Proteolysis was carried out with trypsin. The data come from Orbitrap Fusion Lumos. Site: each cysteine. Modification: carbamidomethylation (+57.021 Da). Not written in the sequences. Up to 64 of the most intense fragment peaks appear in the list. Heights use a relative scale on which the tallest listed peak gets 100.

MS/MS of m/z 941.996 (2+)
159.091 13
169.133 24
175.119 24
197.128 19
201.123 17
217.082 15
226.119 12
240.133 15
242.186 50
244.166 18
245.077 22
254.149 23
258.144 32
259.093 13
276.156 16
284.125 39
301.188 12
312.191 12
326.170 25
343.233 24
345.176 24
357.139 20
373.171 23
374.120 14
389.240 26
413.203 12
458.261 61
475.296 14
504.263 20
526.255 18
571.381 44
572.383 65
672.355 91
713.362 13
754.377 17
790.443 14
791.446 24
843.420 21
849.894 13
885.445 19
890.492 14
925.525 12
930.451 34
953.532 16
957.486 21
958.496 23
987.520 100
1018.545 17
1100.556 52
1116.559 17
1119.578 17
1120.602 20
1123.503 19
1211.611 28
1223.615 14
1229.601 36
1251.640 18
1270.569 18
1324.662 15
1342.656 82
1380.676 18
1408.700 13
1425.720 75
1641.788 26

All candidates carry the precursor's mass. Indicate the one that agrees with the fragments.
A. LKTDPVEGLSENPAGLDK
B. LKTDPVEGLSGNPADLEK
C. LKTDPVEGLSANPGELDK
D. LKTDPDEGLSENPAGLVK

B, namely LKTDPVEGLSGNPADLEK.

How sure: very strong, 99%
Explained peaks:
  242.19 b2
  258.14 y2-H2O
  276.16 y2
  284.13 internal-PAD
  326.17 internal-PVE
  343.23 b3
  345.18 internal-KTD
  389.24 y3
  413.20 internal-TDPV
  458.26 b4
  504.26 y4
  672.36 y6
  713.36 y14²⁺
  843.42 y8
  885.45 y17²⁺
  930.45 y9
  953.53 b9
  1100.56 y11
  1211.61 b12
  1229.60 y12
  1408.70 y14-NH3
  1425.72 y14
  1641.79 y16
Probably co-isolated: DEEEEMTEVSLDATKR (2+, m/z 941.43): y1 175.12, b2 245.08, b3 374.12, y4 475.30, y7 790.44, y9 1018.55